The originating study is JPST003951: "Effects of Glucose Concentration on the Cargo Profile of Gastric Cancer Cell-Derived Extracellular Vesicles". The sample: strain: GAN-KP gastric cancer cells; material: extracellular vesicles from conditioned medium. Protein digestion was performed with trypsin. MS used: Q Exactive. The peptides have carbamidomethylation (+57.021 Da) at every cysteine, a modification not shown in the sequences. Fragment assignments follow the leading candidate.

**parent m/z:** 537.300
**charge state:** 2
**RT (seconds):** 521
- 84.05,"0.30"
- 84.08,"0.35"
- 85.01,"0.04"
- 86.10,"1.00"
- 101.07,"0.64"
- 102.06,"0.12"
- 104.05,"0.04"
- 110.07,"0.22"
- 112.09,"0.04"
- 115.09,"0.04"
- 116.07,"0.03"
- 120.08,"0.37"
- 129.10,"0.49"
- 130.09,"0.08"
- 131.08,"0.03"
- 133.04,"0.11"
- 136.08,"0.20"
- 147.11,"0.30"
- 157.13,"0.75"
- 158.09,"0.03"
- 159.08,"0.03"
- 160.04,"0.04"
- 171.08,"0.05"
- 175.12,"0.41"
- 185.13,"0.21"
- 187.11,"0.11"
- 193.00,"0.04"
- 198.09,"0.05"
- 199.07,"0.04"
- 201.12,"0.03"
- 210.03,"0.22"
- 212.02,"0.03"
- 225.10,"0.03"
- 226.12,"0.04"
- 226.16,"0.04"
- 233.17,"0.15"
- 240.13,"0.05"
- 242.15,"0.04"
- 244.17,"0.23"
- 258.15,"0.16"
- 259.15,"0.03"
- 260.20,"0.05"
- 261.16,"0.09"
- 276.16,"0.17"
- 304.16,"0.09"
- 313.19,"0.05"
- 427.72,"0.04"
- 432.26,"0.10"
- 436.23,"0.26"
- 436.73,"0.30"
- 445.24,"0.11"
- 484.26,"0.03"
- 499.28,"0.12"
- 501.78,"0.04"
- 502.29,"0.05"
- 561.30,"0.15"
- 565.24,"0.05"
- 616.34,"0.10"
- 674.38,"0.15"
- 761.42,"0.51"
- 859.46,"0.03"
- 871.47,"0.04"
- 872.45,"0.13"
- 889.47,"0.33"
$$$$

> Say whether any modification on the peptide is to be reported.
The answer is no.

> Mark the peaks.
{"175.12": "y1", "304.16": "y2", "432.26": "y3", "561.30": "y4", "674.38": "y5", "761.42": "y6", "889.47": "y7", "445.24": "y7^2", "501.78": "y8^2", "185.13": "b2", "313.19": "b3", "158.09": "y1-17", "871.47": "y7-18", "872.45": "y7-17", "436.23": "y7-18^2", "436.73": "y7-17^2", "157.13": "a2", "201.12": "internal SI", "240.13": "internal EK-18", "242.15": "internal LQ", "258.15": "internal EK", "84.05": "immonium E-18", "84.08": "immonium K-17", "86.10": "immonium L/I", "101.07": "immonium Q", "102.06": "immonium E", "112.09": "immonium R-17", "502.29": "y8^2 isotope"}

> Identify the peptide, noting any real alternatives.
ALQSIEKER, probability 99%

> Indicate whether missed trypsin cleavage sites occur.
Uncut after K7; total 1.

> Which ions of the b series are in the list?
b2 and b3.

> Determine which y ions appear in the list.
y1, y2, y3, y4, y5, y6, y7 and y8.